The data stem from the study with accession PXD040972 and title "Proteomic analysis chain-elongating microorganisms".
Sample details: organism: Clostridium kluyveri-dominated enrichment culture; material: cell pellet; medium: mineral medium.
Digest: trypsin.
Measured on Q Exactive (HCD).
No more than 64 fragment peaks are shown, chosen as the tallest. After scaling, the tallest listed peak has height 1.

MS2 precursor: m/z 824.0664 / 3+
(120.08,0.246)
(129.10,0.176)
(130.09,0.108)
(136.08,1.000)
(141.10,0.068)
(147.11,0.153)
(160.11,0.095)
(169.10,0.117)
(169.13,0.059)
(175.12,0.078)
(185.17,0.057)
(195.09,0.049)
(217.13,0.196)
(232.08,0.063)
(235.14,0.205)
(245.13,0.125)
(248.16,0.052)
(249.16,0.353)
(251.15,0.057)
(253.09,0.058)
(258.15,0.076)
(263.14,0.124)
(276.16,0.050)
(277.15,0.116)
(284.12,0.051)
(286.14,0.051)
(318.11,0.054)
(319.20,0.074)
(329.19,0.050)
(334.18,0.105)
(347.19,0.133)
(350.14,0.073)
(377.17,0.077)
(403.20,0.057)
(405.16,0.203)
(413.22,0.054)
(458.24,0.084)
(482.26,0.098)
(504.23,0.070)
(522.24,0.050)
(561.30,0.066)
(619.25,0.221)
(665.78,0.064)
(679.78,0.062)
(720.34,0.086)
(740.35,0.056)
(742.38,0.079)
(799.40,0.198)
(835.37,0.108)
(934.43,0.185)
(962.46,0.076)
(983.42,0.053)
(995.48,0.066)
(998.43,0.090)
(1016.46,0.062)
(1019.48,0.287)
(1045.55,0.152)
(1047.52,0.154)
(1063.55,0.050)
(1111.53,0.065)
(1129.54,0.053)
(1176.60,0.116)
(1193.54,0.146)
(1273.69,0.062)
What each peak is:
- immonium F, 120.08
- y1-H2O, 129.10
- y1-NH3, 130.09
- immonium Y, 136.08
- y1, 147.11
- a2, 235.14
- b2-H2O, 245.13
- y2, 248.16
- b2, 263.14
- DPA internal, 284.12
- GLD internal, 286.14
- y3, 319.20
- PAIM internal, 413.22
- y4, 482.26
- y6, 742.38
- y7, 799.40
- y8, 962.46
- y9, 1019.48
Best candidate: YVDFASAGLDPAIMGYGPYYATK (0.90)
Monoisotopic mass: 2469.1562 Da; Error: +8.5 ppm; Bond coverage: 9 of 22; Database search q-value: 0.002